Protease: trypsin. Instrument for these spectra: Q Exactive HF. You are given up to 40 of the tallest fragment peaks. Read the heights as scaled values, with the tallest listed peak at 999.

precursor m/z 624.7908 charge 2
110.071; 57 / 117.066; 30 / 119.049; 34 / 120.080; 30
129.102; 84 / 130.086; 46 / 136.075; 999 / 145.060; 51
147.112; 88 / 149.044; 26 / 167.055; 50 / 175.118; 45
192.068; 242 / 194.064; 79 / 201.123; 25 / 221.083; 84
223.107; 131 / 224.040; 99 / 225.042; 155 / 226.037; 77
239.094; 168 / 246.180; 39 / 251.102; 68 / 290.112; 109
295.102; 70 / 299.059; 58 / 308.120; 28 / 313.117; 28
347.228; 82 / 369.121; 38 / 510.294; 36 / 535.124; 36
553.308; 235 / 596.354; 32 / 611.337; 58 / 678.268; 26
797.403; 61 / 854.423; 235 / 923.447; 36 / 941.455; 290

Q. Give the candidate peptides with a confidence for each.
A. GSYSGGETYTVK (firm, 99%)

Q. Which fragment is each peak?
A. 147.112: y1+; 246.180: y2+; 347.228: y3+; 510.294: y4+; 611.337: y5+; 797.403: y7+; 854.423: y8+; 941.455: y9+; 145.060: b2+; 308.120: b3+; 129.102: y1-H2O+; 130.086: y1-NH3+; 923.447: y9-H2O+; 290.112: b3-H2O+; 117.066: a2+; 201.123: internal TV; 223.107: internal SY-CO; 251.102: internal SY; 136.075: imm Y

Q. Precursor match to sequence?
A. Theory gives m/z 624.7908; the error is then 0.0 ppm.

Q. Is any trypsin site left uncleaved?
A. No site was missed.

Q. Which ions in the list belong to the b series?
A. b2 and b3.